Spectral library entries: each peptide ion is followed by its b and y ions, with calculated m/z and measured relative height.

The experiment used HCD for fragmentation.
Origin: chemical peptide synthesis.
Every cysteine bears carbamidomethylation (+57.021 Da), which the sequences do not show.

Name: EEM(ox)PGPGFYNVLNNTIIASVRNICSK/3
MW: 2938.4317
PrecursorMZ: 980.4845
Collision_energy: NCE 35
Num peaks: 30
147.113 34 y1
234.145 24 y2
259.092 64 b2
394.175 37 y3
406.128 69 b3
482.256 12 y8^2
507.260 13 y4
517.774 12 y9^2
574.316 28 y10^2
621.302 12 y5
630.858 14 y11^2
681.382 17 y12^2
777.404 22 y6
795.425 40 y14^2
851.967 39 y15^2
876.472 27 y7
901.501 29 y16^2
958.523 38 y17^2
963.504 48 y8
1034.541 84 y9
1040.054 31 y18^2
1113.589 21 y19^2
1147.625 100 y10
1190.626 47 y21^2
1219.136 21 y22^2
1260.709 47 y11
1267.663 93 y23^2
1475.800 19 y13
1589.843 26 y14
1702.927 24 y15

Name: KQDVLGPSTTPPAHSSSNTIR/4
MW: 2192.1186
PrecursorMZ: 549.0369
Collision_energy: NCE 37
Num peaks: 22
175.119 14 y1
257.161 2 b2
288.203 2 y2
372.188 5 b3
389.535 2 y11^3
451.228 14 y8^2
471.256 14 b4
486.746 5 y9^2
535.273 19 y10^2
535.274 19 b16^3
583.799 100 y11^2
590.326 5 y5
634.323 5 y12^2
641.362 23 b6
677.358 11 y6
684.847 2 y13^2
728.363 8 y14^2
764.390 27 y7
901.449 13 y8
972.486 7 y9
1069.538 21 y10
1166.591 8 y11

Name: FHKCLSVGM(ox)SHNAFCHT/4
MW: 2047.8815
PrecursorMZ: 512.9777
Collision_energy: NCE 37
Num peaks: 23
120.066 7 y1
257.124 37 y2
285.135 100 b2
287.134 7 b4^2
343.676 4 b5^2
387.192 3 b6^2
393.155 3 y10^3
413.230 13 b3
417.155 24 y3
426.178 3 y11^3
443.685 8 y7^2
472.217 11 b12^3
487.201 5 y8^2
495.896 5 b13^3
573.260 21 b4
589.229 16 y10^2
635.261 19 y5
682.280 3 y12^2
743.340 3 b13^2
749.304 25 y6
773.376 4 b6
886.362 10 y7
973.394 7 y8

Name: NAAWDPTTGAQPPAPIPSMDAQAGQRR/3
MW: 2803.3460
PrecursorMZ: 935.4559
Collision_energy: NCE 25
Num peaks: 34
175.119 3 y1
186.087 45 b2
257.124 52 b3
258.654 1 y4^2
294.172 1 y5^2
393.720 2 y7^2
443.204 11 b4
451.234 1 y8^2
516.754 1 y9^2
558.231 18 b5
560.270 2 y10^2
608.796 24 y11^2
655.283 1 b6
665.338 1 y12^2
713.865 9 y13^2
749.383 2 y14^2
756.331 2 b7
786.433 6 y7
797.910 6 y15^2
846.436 100 y16^2
857.379 5 b8
901.460 3 y8
910.465 12 y17^2
914.400 2 b9
945.984 8 y18^2
974.495 24 y19^2
985.437 3 b10
1025.018 10 y20^2
1075.542 6 y21^2
1113.496 8 b11
1124.069 92 y22^2
1181.582 34 y23^2
1274.622 24 y24^2
1310.140 8 y25^2

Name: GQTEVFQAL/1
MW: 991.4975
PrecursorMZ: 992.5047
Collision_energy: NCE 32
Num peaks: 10
132.102 20 y1
186.087 95 b2
287.135 60 b3
331.198 23 y3
416.178 100 b4
478.266 15 y4
515.246 75 b5
662.314 31 b6
790.373 14 b7
861.410 22 b8

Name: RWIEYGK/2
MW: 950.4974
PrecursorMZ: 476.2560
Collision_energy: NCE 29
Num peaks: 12
147.113 39 y1
204.134 49 y2
293.161 3 b4^2
343.188 2 b2
367.198 41 y3
456.272 18 b3
496.240 6 y4
585.314 100 b4
609.324 2 y5
748.378 39 b5
795.404 4 y6
805.399 53 b6

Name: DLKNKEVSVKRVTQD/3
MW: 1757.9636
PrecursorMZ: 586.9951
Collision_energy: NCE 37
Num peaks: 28
134.045 48 y1
229.118 28 b2
262.103 15 y2
357.213 6 b3
364.701 22 b6^2
373.711 19 y6^2
414.235 9 b7^2
423.246 11 y7^2
466.762 27 y8^2
471.256 26 b4
516.296 39 y9^2
580.817 16 y10^2
599.351 26 b5
618.321 38 y5
644.865 33 y11^2
649.383 10 b11^2
701.886 100 y12^2
728.394 29 b6
746.416 87 y6
749.441 10 b13^2
765.934 82 y13^2
827.462 15 b7
845.484 39 y7
914.494 12 b8
932.516 93 y8
1031.584 57 y9
1160.627 33 y10
1288.722 10 y11

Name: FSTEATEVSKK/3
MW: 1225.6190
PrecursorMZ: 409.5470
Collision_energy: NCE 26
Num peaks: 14
147.113 18 y1
231.158 6 y4^2
235.108 19 b2
346.203 10 y6^2
362.240 22 y3
381.721 12 y7^2
446.243 16 y8^2
461.308 29 y4
496.767 78 y9^2
540.283 100 y10^2
590.351 26 y5
691.398 24 y6
762.436 43 y7
891.478 15 y8

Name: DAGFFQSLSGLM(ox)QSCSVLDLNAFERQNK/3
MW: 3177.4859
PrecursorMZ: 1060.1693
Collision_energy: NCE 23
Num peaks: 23
187.071 8 b2
244.093 38 b3
391.161 49 b4
538.230 23 b5
545.315 13 y4
617.812 12 y10^2
666.288 21 b6
674.354 8 y11^2
674.358 8 y5
753.320 10 b7
821.426 8 y6
866.404 15 b8
892.464 7 y7
953.436 14 b9
954.965 10 y16^2
1028.483 30 y17^2
1113.536 47 y19^2
1119.591 10 y9
1157.052 100 y20^2
1213.594 35 y21^2
1257.110 51 y22^2
1321.139 25 y23^2
1394.673 16 y24^2

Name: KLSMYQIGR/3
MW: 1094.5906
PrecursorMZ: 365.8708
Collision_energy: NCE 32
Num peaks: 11
173.116 2 y3^2
175.119 46 y1
232.140 79 y2
242.186 19 b2
329.218 12 b3
345.224 100 y3
460.259 30 b4
473.283 34 y4
623.322 7 b5
636.346 8 y5
751.381 1 b6